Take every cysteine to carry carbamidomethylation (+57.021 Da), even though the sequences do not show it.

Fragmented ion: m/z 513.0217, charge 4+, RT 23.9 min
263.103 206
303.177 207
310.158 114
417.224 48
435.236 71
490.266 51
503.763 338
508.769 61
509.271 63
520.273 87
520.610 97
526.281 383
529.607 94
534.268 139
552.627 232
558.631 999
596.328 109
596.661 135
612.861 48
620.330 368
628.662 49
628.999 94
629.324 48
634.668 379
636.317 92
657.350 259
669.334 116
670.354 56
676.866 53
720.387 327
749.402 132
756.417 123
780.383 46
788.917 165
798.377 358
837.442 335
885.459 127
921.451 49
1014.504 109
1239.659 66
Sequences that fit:
  FDIPHSLPKEEVK(+226.08)QR [90%]
Modified residues: biotinylation on K13; Calculated monoisotopic mass: 2048.0513 Da; Precursor error: +3.1 ppm; Bond coverage: 12 of 14; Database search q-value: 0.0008; Neutral mass: 2048.058 Da; Order taken from the database: P8-K9, Q14-R15
Ions assigned:
263.103  b2
303.177  y2
435.236  internal IPHS
526.281  y11^3+
558.631  y12^3+
596.328  y13^3+
596.661  y13^3+ iso1
620.330  y8^2+
634.668  y14^3+
657.350  y3
676.866  y9^2+
720.387  y10^2+
756.417  y4
788.917  y11^2+
837.442  y12^2+
885.459  y5
1014.504  y6
1239.659  y8

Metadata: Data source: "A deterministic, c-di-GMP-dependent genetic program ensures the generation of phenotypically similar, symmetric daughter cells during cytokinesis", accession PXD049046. The sample was prepared from Myxococcus xanthus. Sample conditions: material: cells; treatment: biotin 100 µM and cephalexin 35 µg/ml; time: 4 h; medium: 1% CTT liquid medium; extract: streptavidin enrichment of biotinylated proteins, on-bead tryptic digest. The sample was digested using trypsin. Instrument: Orbitrap Exploris 480; fragmentation: HCD.